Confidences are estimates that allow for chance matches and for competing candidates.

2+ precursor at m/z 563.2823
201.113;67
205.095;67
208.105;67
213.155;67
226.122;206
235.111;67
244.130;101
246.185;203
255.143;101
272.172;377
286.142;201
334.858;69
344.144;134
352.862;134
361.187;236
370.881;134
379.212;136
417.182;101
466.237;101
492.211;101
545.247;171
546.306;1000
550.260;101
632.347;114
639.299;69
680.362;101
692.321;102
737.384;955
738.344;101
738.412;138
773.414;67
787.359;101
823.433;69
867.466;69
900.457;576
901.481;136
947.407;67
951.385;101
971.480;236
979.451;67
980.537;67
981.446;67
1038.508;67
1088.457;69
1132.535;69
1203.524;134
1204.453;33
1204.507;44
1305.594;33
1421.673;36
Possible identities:
1. GPAYGFSAEVK: 99%
Theoretical neutral mass: 1124.5502 Da | Bonds covered: 6 of 10 | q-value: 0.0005 | Neutral mass: 1124.550 Da | Order not shown by the fragments: G1-P2, F6-E9
What each peak is: y2 = 246.19; y6 = 680.36; y7 = 737.38; y8 = 900.46; y9 = 971.48; b3 = 226.12; b10 = 979.45; b3-H2O = 208.11

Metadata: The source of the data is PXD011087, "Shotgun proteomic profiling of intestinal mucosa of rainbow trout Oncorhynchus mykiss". Organism: Oncorhynchus mykiss. Sample details: material: posterior intestinal mucosa; treatment: mock exposure (sterile tryptic soya broth); time: 3 days post exposure; extract: FASP tryptic digest. Enzyme: trypsin. Spectra were acquired on TripleTOF 5600.